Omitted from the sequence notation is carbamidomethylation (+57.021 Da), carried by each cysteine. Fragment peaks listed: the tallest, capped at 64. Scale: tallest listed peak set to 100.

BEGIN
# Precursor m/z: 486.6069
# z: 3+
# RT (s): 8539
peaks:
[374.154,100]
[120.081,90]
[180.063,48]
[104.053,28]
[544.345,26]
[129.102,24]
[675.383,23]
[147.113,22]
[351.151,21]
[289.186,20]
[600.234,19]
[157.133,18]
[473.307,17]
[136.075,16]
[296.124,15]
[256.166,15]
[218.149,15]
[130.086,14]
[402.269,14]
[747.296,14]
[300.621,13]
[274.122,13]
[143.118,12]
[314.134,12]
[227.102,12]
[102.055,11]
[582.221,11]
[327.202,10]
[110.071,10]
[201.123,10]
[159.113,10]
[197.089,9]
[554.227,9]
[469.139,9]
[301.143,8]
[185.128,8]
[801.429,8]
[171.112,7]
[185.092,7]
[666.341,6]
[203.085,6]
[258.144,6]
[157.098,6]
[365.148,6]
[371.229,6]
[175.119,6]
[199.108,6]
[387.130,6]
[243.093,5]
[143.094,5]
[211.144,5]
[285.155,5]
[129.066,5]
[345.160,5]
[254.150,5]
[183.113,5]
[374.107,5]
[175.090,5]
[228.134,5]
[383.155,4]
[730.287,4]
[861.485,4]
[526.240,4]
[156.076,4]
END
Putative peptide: LGISPESVMAAIAAK, confident, 99%
Modifications: none
Theoretical neutral mass: 1456.7960 Da
Intensity explained: 38%
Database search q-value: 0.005
Stretches of unproven order: L1-G2, I3-S4, P5-E6, S7-V8
Fragment matches:
- 104.053: Imm-M
- 544.345: y6
- 129.102: y1-18
- 675.383: y7
- 147.113: y1
- 289.186: y3
- 473.307: y5
- 296.124: internal SPE-18
- 256.166: internal AAI
- 218.149: y2
- 130.086: y1-17
- 402.269: y4
- 274.122: internal MAA
- 143.118: a2
- 314.134: internal SPE
- 102.055: Imm-E
- 327.202: internal AAIA
- 201.123: y2-17
- 171.112: b2
- 666.341: b7-18
- 258.144: internal GIS
- 371.229: b4
- 861.485: y9

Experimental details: The proteins were cleaved with trypsin. Run on Q Exactive, fragmented with HCD.